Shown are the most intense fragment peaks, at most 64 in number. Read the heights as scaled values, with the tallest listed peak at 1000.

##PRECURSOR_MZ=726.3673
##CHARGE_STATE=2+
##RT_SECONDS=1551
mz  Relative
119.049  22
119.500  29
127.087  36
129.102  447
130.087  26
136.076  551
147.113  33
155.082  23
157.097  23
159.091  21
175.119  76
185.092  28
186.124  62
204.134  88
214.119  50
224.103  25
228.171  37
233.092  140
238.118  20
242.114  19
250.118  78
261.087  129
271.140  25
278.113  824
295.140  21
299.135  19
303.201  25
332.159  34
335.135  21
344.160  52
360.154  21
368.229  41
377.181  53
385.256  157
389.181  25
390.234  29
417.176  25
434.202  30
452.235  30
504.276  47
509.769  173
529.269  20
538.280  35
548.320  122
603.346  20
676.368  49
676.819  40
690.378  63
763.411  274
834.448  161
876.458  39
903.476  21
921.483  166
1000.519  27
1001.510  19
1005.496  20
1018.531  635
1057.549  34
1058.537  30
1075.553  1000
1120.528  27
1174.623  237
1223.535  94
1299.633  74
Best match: YNVGPSASQYPLR
Match probability: 99%
Modifications: none; Molecular formula: C65H98N18O20; Error: -0.3 ppm; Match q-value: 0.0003; Precursor neutral mass: 1450.720 Da
Fragment ions: {"1075.553": "y10", "278.113": "b2", "1018.531": "y9", "136.076": "imm Y", "129.102": "int. VG-CO", "763.411": "y6", "1174.623": "y11", "509.769": "y9²⁺", "921.483": "y8", "834.448": "y7", "385.256": "y3", "261.087": "b2-NH3", "548.320": "y4", "250.118": "a2", "175.119": "y1", "186.124": "int. NV-CO", "377.181": "b3", "214.119": "int. NV", "368.229": "y3-NH3", "127.087": "int. GP-CO", "538.280": "y10²⁺", "1057.549": "y10-H2O", "434.202": "b4", "452.235": "y8-H2O²⁺", "185.092": "int. PS", "1000.519": "y9-H2O", "417.176": "b4-NH3", "389.181": "int. QYP", "271.140": "int. NVG", "224.103": "int. GPS-H2O", "157.097": "int. VG", "155.082": "int. GP", "360.154": "b3-NH3", "903.476": "y8-H2O", "529.269": "y10-H2O²⁺", "242.114": "int. GPS", "1001.510": "y9-NH3"}

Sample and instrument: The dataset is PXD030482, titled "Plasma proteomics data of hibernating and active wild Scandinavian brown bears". Sample species: Ursus arctos arctos. Recorded for this sample: material: blood plasma (EDTA); extract: 50K MWCO filter permeate. The digestion used trypsin. MS2 spectra: HCD, acquired on Q Exactive HF.